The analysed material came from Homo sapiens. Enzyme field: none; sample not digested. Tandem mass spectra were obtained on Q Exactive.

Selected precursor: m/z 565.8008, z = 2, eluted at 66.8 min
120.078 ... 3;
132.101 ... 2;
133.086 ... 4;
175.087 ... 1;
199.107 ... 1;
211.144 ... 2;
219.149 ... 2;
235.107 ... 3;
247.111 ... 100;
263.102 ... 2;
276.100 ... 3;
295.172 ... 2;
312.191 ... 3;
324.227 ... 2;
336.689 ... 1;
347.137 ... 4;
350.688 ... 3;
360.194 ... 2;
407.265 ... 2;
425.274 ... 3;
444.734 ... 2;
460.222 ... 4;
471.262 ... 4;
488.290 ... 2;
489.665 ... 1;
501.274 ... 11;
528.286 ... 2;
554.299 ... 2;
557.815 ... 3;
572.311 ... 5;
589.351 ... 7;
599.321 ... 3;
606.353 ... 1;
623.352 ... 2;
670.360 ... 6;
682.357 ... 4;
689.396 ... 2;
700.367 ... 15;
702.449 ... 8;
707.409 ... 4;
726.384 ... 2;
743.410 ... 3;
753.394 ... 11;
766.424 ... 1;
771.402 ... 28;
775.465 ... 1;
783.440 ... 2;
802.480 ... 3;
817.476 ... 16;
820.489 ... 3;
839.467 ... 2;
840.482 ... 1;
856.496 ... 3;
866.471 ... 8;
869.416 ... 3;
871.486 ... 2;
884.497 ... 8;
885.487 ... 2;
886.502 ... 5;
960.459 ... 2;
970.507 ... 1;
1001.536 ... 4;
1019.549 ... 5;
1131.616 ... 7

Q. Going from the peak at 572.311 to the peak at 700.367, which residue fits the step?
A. Here the gap is 128.056, a match for glutamine (Q) with its residue mass of 128.059.

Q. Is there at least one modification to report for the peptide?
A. Yes, it has oxidation on M5.

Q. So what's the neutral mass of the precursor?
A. Result 1129.587 Da; calc: (m/z − 1.00728) × 2.

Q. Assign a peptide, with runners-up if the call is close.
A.
- TPLLM[Oxidation]QALPM | confident

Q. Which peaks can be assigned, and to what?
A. b2+ (199.107), int(PL) (211.144), y2+ (247.111), int(M[Oxidation]Q) (276.100), b3+ (312.191), int(PLL) (324.227), int(M[Oxidation]QA) (347.137), y3+ (360.194), b4-H2O+ (407.265), b4+ (425.274), int(LM[Oxidation]QA) (460.222), int(PLLM[Oxidation]) (471.262), b5-H2O+ (554.299), b5+ (572.311), int(PLLM[Oxidation]Q) (599.321), int(PLLM[Oxidation]QA) (670.360), b6-H2O+ (682.357), b6+ (700.367), b7-CH4SO+ (707.409), a7+ (743.410), b7-H2O+ (753.394), b7+ (771.402), b8-CH4SO+ (820.489), b8-H2O+ (866.471)

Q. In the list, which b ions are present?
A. b2, b3, b4, b5, b6 and b7.

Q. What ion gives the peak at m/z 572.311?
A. The peak at m/z 572.311 belongs to b5+, i.e. the first 5 residues (TPLLM), charge 1+.

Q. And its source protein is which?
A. HLA class II histocompatibility antigen gamma chain (CD74, P04233), residues 111 to 120.